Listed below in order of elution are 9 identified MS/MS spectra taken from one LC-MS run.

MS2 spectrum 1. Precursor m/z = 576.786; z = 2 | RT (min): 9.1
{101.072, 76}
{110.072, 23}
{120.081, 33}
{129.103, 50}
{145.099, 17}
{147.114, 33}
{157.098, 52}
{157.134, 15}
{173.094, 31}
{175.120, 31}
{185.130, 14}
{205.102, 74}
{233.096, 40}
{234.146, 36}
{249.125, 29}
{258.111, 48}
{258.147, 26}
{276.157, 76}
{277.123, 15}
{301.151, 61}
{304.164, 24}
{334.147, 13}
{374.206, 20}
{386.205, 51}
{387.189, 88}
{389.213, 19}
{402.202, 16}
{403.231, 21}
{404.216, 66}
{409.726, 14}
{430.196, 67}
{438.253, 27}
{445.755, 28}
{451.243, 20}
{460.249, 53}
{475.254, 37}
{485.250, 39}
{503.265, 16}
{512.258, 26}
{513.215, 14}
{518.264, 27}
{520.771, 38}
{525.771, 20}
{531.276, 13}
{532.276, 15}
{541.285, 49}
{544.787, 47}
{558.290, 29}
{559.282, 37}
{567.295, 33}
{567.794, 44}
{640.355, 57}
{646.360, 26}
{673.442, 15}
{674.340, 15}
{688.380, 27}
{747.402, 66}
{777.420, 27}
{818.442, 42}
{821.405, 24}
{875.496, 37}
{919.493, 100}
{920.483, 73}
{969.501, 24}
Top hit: M[Oxidation]DLHVTAHGR
Posterior probability: 0.90
Other candidates: none
Matched peaks: 110.07 = Imm-H, 175.12 = y1, 389.21 = y7^2, 445.76 = y8^2, 503.27 = y9^2, 513.22 = b4, 541.29 = y5, 544.79 = precursor-CH4SO^2, 640.36 = y6, 777.42 = y7
Apparently also in the isolation window: LASGHHAFVSK [z=2] - 147.11 = y1, 185.13 = b2, 234.15 = y2, 674.34 = b7, 688.38 = y6, 821.41 = b8, 920.48 = b9, 969.50 = y9

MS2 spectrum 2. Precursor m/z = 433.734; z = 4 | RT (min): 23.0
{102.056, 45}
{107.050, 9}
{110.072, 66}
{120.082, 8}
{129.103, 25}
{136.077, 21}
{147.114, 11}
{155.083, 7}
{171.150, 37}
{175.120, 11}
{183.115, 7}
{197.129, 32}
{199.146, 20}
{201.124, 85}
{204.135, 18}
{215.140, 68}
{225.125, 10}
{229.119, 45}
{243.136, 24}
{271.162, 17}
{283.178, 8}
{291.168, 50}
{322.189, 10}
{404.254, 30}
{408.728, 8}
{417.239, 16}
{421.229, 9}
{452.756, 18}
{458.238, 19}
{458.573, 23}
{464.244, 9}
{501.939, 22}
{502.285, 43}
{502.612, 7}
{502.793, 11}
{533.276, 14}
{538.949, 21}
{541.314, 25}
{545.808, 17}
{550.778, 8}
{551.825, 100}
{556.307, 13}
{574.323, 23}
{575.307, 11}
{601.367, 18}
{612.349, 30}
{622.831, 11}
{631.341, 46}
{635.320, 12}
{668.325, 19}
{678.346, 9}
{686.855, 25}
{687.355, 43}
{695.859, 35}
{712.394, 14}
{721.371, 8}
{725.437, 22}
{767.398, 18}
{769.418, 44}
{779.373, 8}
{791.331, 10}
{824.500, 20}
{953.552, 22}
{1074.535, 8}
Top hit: VELENGHEVLAHISGK
Posterior probability: 0.99
Other candidates: none
Matched peaks: 102.06 = Imm-E, 110.07 = Imm-H, 129.10 = y1-H2O, 147.11 = y1, 201.12 = a2, 204.14 = y2, 215.14 = int EL-CO, 225.13 = int EL-H2O, 229.12 = b2, 243.14 = int EL, 271.16 = y5^2, 291.17 = y3, 322.19 = int LAH, 404.25 = y4, 421.23 = y12^3, 464.24 = y13^3, 501.94 = y14^3, 541.31 = y5, 545.81 = y10^2, 574.32 = y11^2, 612.35 = y6, 622.83 = y12-NH3^2, 631.34 = y12^2, 686.86 = y13-H2O^2, 687.36 = y13-NH3^2, 695.86 = y13^2, 721.37 = b13^2, 725.44 = y7, 779.37 = b7, 824.50 = y8, 953.55 = y9

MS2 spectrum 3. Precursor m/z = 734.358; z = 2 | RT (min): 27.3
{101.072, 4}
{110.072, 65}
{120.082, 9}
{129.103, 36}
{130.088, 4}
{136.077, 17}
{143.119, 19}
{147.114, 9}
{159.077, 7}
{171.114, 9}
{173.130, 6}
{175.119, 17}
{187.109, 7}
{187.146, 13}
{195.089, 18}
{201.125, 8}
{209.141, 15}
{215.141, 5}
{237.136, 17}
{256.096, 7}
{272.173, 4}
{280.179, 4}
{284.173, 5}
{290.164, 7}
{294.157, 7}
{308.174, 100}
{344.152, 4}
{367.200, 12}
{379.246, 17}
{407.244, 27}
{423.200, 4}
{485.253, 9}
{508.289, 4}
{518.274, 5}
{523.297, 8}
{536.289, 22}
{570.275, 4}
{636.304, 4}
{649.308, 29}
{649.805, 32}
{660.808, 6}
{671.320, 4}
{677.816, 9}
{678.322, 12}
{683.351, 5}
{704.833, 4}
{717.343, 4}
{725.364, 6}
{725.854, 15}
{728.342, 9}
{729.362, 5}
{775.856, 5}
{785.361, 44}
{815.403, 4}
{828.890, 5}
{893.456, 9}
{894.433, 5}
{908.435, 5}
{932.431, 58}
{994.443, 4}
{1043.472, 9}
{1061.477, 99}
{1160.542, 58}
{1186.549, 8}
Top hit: LGHVEFGGGEYFR
Posterior probability: 0.99
Other candidates: none
Matched peaks: 110.07 = Imm-H, 120.08 = Imm-F, 136.08 = Imm-Y, 143.12 = a2, 171.11 = b2, 175.12 = y1, 195.09 = int GH, 209.14 = int HV-CO, 237.14 = int HV, 280.18 = a3, 290.16 = b3-H2O, 294.16 = int GHV, 308.17 = b3, 379.25 = a4, 407.24 = b4, 423.20 = int GHVE, 485.25 = y3, 508.29 = a5, 518.27 = b5-H2O, 536.29 = b5, 649.31 = y11^2, 649.81 = y11^2 isotope, 671.32 = y5, 677.82 = y12^2, 678.32 = y12^2 isotope, 683.35 = b6, 725.36 = precursor-H2O^2, 725.85 = precursor-NH3^2, 728.34 = y6, 785.36 = y7, 932.43 = y8, 1043.47 = y9-H2O, 1061.48 = y9, 1160.54 = y10

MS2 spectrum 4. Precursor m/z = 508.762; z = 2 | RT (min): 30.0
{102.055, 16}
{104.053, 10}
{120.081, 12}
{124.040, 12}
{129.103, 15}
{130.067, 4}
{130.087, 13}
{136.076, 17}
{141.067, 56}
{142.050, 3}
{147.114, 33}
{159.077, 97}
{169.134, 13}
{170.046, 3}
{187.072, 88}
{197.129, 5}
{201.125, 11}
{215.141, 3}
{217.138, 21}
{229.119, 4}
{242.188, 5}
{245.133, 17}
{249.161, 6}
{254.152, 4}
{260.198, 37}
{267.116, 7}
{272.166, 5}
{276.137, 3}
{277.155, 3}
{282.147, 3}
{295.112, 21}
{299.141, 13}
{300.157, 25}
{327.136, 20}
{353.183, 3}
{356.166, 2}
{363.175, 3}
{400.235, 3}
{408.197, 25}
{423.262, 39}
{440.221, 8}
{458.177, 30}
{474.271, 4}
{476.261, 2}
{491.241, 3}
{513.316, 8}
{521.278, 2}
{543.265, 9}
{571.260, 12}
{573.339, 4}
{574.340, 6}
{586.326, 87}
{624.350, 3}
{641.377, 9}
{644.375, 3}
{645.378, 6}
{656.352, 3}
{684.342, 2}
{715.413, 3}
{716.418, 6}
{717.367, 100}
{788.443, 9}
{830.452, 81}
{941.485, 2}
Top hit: GELMYYLK
Posterior probability: 0.99
Other candidates: none
Matched peaks: 102.06 = Imm-E, 104.05 = Imm-M, 129.10 = y1-H2O, 130.09 = y1-NH3, 136.08 = Imm-Y, 147.11 = y1, 159.08 = a2, 187.07 = b2, 217.14 = int LM-CO, 242.19 = y2-H2O, 245.13 = int LM, 249.16 = int YL-CO, 260.20 = y2, 267.12 = int MY-CO, 277.16 = int YL, 282.15 = b3-H2O, 295.11 = int MY, 299.14 = int YY-CO, 300.16 = b3, 327.14 = int YY, 408.20 = int LMY, 423.26 = y3, 440.22 = int YYL, 458.18 = int MYY, 571.26 = int LMYY, 586.33 = y4, 717.37 = y5, 830.45 = y6, 941.49 = y7-H2O
Apparently also in the isolation window: DLFQIQPR [z=2] - 229.12 = b2, 400.24 = y3, 513.32 = y4, 641.38 = y5, 788.44 = y6

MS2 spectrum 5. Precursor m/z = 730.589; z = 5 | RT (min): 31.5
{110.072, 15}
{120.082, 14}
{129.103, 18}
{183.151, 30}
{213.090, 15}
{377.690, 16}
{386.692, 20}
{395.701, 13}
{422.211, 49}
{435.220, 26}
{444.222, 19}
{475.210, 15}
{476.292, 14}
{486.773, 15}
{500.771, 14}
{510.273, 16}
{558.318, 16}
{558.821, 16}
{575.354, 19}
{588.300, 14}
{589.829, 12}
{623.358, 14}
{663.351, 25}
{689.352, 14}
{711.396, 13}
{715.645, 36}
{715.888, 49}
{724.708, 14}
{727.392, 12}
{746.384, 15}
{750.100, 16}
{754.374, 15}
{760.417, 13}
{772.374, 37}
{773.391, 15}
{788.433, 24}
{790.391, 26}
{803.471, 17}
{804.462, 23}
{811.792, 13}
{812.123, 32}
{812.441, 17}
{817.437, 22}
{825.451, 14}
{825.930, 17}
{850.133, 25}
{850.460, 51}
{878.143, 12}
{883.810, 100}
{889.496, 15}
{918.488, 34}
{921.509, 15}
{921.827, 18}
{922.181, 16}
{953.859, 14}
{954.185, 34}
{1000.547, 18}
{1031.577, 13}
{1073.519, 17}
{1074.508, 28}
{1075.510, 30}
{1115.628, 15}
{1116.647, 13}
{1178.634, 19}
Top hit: AEHHLTTPITDADVEKLKTGDVVFITGHIYTAR
Posterior probability: 0.99
Other candidates: none
Matched peaks: 110.07 = Imm-H, 120.08 = Imm-F, 386.69 = b7-H2O^2, 395.70 = b7^2, 435.22 = b8-H2O^2, 444.22 = b8^2, 475.21 = b4, 500.77 = b9^2, 510.27 = y4, 588.30 = b5, 589.83 = y10^2, 623.36 = y5, 689.35 = b6, 760.42 = y6, 772.37 = b7-H2O, 790.39 = b7, 811.79 = y22^3, 812.12 = y22^3 isotope, 817.44 = y7, 825.45 = y15^2, 850.13 = y23^3, 850.46 = y23^3 isotope, 883.81 = y24^3, 889.50 = y16^2, 918.49 = y8, 921.51 = y25^3, 953.86 = y26^3, 954.19 = y26^3 isotope, 1000.55 = b9, 1031.58 = y9, 1115.63 = y20-NH3^2, 1178.63 = y10

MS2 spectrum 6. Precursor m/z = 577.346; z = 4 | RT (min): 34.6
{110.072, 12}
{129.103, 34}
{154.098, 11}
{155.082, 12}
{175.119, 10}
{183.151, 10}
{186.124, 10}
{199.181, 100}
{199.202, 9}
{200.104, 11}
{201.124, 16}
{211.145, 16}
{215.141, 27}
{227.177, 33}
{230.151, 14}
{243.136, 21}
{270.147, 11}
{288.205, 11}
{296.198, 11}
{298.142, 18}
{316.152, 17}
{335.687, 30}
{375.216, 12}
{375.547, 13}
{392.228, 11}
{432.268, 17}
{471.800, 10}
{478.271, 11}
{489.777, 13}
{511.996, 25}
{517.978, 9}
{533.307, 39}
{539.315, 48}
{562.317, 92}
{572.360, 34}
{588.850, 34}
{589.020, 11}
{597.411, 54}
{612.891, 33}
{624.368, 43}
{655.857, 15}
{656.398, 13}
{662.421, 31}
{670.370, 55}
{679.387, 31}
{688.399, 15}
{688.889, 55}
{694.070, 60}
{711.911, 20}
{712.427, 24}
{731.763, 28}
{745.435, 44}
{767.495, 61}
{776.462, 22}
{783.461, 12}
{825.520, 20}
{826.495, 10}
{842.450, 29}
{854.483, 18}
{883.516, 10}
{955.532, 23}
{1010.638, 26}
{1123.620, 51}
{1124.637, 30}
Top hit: IIDTVLTKLSVPATALHSTLGR
Posterior probability: 0.99
Other candidates: none
Matched peaks: 110.07 = Imm-H, 175.12 = y1, 199.18 = a2, 227.18 = b2, 270.15 = int PAT, 298.14 = int DTV-H2O, 316.15 = int DTV, 335.69 = y6^2, 375.22 = y11^3, 375.55 = y11^3 isotope, 392.23 = y7^2, 478.27 = y9^2, 533.31 = y5, 562.32 = y11^2, 589.02 = y17^3, 670.37 = y6, 694.07 = y20^3, 711.91 = y14^2, 731.76 = y21^3, 783.46 = y7, 826.50 = y16^2, 854.48 = y8, 955.53 = y9, 1123.62 = y11

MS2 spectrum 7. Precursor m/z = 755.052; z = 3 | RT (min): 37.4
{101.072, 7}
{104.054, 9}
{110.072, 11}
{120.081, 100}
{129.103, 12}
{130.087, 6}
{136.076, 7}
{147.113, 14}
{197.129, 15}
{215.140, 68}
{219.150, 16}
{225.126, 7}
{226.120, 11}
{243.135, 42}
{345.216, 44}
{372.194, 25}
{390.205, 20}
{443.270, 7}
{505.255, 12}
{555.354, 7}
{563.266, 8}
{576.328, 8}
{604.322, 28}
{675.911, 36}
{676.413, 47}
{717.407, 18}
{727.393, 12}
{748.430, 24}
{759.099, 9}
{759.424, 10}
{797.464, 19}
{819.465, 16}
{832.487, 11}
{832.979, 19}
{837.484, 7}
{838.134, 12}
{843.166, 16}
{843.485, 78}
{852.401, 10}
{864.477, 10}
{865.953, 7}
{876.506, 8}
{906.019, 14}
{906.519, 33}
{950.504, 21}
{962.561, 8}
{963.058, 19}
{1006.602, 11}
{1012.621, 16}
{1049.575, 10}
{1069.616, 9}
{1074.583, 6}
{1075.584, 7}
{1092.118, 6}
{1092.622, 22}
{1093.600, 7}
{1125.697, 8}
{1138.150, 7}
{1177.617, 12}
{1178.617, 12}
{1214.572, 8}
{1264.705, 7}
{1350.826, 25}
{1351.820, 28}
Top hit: LEHGAVMNFGSAVMAPEVYLK
Posterior probability: 0.90
Other candidates: none
Matched peaks: 104.05 = Imm-M, 110.07 = Imm-H, 120.08 = Imm-F, 129.10 = y1-H2O, 130.09 = y1-NH3, 136.08 = Imm-Y, 147.11 = y1, 215.14 = a2, 225.13 = b2-H2O, 243.14 = b2, 563.27 = b11-H2O^2, 604.32 = y11^2, 748.43 = y6, 819.47 = y7, 852.40 = b8, 950.50 = y8, 1049.58 = y9, 1214.57 = b12
Apparently also in the isolation window: ELFVPGVHNVIFAGGQPQLSTRLPLPTK [z=4] - 345.22 = y3, 390.21 = b3, 555.35 = y5, 1012.62 = y9, 1125.70 = y10

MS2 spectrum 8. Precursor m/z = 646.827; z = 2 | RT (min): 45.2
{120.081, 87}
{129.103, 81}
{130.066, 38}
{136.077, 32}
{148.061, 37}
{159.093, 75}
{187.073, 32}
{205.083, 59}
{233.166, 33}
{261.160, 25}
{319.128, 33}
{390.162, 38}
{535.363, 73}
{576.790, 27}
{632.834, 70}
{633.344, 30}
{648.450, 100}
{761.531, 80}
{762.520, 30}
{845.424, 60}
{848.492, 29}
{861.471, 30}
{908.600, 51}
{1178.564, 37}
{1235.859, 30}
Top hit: LFSLEELAAGGGE
Posterior probability: 0.90
Other candidates: none
Matched peaks: 120.08 = Imm-F, 148.06 = y1, 187.07 = y2-H2O, 205.08 = y2, 233.17 = a2, 261.16 = b2, 319.13 = y4, 390.16 = y5

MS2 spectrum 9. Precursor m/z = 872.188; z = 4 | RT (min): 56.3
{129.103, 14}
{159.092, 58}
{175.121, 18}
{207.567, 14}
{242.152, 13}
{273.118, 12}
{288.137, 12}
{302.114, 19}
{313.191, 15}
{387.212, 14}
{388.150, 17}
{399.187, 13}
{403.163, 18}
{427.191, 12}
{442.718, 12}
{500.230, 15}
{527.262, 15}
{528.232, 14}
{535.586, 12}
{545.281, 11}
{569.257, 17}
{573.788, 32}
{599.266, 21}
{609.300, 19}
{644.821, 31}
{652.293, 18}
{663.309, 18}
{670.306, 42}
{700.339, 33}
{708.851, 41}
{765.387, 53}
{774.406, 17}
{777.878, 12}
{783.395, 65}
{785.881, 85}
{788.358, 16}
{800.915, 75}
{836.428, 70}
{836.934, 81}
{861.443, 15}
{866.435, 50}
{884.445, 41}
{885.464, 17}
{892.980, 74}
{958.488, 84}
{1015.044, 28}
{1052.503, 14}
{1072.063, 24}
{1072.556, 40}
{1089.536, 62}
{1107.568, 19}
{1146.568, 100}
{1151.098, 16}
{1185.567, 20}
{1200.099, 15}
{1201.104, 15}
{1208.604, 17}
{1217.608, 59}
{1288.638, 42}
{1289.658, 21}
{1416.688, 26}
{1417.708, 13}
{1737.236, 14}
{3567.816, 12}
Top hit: TPDDVAALTWDSANLMLAALQAAGPMSGDLAKDR
Posterior probability: 0.98
Other candidates: none
Matched peaks: 159.09 = Imm-W, 175.12 = y1, 242.15 = int LQ, 273.12 = y2-NH3, 288.14 = int TW, 302.11 = int WD, 313.19 = int ALQ, 388.15 = int DSAN, 403.16 = int TWD, 528.23 = b5, 545.28 = y10^2, 569.26 = int PDDVAA, 573.79 = y11^2, 599.27 = b6, 609.30 = y12^2, 644.82 = y13^2, 652.29 = b7-H2O, 670.31 = b7, 700.34 = y14-NH3^2, 708.85 = y14^2, 765.39 = y15^2, 774.41 = y7, 783.40 = b8, 800.92 = y16^2, 836.43 = y17^2, 836.93 = y17^2 isotope, 861.44 = y8, 866.44 = b9-H2O, 884.45 = b9, 892.98 = y18^2, 958.49 = y19^2, 1015.04 = y20^2, 1052.50 = b10-H2O, 1072.06 = y21^2, 1072.56 = y21^2 isotope, 1089.54 = y10, 1107.57 = y22^2, 1146.57 = y11, 1151.10 = y23^2, 1200.10 = y24-NH3^2, 1208.60 = y24^2, 1217.61 = y12, 1288.64 = y13, 1416.69 = y14

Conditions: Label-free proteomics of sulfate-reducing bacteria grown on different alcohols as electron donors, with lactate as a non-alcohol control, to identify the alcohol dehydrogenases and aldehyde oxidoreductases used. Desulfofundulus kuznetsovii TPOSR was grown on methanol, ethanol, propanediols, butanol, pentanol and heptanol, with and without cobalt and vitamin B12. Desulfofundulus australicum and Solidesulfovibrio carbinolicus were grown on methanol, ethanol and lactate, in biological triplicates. Conditions of this sample: material: cells; genotype: wild type; treatment: electron donor: methanol; dose: 20 mM; medium: sulfate basal medium with cobalt and vitamin B12; time: mid-exponential phase. Digestion enzyme: trypsin. Precursors were fragmented using HCD; instrument: Orbitrap Exploris 480.